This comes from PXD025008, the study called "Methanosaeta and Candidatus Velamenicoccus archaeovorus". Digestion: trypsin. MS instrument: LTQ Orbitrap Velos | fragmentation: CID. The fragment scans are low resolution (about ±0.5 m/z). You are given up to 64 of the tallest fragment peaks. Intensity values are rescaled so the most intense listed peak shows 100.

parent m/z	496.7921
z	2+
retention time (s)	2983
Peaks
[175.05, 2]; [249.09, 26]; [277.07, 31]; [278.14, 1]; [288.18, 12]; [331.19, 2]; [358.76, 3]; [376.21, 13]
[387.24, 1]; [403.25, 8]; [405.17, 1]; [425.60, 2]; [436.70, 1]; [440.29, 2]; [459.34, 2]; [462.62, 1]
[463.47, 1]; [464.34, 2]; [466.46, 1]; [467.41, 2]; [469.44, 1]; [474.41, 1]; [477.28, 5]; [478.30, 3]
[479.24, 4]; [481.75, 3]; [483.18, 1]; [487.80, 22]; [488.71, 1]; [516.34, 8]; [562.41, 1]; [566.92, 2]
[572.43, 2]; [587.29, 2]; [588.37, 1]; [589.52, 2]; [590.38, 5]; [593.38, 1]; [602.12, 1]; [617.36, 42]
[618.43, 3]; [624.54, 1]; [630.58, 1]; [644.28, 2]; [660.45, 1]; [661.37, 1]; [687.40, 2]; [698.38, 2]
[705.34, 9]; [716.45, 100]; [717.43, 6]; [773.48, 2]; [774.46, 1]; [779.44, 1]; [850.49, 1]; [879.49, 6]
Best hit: LYVTLDIR
ID confidence: secure
Chemical formula: C46H77N11O13
Theoretical neutral mass: 991.5702 Da
Intensity explained: 84%
Cleavages seen: 6 of 7
Marked peaks: 249.09 (a2); 277.07 (b2); 288.18 (y2); 358.76 (y6++); 376.21 (b3); 403.25 (y3); 459.34 (b4-H2O); 477.28 (b4); 487.80 (prec-H2O++); 516.34 (y4); 590.38 (b5); 617.36 (y5); 618.43 (y5 M+1); 698.38 (y6-H2O); 705.34 (b6); 716.45 (y6); 717.43 (y6 M+1); 879.49 (y7)